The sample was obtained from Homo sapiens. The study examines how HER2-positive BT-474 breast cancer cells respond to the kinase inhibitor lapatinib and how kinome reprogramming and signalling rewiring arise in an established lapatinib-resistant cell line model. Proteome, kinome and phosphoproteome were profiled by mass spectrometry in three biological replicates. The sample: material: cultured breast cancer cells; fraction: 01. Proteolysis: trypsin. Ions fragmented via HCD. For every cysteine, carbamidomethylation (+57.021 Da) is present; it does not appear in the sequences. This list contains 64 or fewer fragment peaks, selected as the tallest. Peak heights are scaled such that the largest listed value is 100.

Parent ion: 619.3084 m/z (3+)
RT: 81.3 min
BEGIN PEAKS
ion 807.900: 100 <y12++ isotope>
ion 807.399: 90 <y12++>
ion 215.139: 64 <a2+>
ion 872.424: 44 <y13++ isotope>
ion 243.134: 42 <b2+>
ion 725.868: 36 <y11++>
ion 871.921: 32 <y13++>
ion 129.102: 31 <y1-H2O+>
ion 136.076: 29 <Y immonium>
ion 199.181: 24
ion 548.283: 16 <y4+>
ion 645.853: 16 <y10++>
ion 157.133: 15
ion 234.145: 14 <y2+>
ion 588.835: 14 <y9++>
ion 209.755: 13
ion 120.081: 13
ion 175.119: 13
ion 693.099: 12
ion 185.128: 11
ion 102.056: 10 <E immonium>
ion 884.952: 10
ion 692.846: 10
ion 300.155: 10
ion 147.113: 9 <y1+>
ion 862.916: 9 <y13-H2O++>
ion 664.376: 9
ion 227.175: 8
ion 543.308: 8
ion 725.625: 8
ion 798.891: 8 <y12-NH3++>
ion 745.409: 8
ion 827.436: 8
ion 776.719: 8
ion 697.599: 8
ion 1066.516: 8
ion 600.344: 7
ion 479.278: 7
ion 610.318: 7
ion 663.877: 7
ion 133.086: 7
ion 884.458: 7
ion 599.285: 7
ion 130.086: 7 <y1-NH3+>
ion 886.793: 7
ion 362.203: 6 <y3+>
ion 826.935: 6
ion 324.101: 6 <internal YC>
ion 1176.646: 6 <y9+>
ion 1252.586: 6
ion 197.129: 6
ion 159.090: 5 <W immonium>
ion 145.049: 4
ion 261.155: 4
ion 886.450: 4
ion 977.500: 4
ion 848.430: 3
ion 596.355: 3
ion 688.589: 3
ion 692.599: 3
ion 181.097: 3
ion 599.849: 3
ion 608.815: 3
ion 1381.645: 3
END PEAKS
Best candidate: LEYCNPYRLVWQSK
Probability correct: 99%
Modified residues: only the fixed ones | Elemental formula: C85H126N22O23S | Precursor mass error: -2.9 ppm | Explained intensity: 65% | Backbone bonds with an ion: 9 of 13 | From protein: Ferrochelatase, mitochondrial (FECH, P22830) | Residues: 291-304 | Organism: Homo sapiens